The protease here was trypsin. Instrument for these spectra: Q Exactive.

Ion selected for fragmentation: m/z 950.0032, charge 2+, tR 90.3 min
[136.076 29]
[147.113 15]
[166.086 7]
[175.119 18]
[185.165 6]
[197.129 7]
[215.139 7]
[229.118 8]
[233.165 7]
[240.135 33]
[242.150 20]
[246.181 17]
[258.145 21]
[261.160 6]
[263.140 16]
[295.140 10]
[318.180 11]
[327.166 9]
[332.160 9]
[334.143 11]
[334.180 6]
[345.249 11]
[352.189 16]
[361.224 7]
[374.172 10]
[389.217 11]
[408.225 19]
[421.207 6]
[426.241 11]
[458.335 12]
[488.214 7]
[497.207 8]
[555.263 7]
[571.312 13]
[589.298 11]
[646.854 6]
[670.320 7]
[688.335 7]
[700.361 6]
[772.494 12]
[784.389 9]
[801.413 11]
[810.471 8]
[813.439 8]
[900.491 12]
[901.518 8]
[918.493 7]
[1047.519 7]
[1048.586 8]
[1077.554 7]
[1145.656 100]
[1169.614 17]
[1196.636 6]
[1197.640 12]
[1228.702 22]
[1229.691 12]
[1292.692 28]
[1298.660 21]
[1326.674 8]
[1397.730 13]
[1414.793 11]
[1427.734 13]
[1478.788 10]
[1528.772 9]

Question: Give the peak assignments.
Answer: y1 = 147.113; y2 = 246.181; y3 = 345.249; y4 = 458.335; y7 = 772.494; y10 = 1145.656; y11 = 1292.692; y11^2 = 646.854; y13 = 1478.788; b3 = 258.145; b4 = 421.207; y13-64 = 1414.793; b3-18 = 240.135; b6-18 = 589.298; int. SVM[+15.9949] = 334.143; int. PFE = 374.172; int. PFEN = 488.214; int. YSVM[+15.9949] = 497.207; imm Y = 136.076

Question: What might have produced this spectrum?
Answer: GSIYSVM[+15.9949]PFENSLLVVK (prob. 0.99)

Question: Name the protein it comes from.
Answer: 5'-nucleotidase family protein (MXAN_2470, Q1D9I3), residues 400 to 416.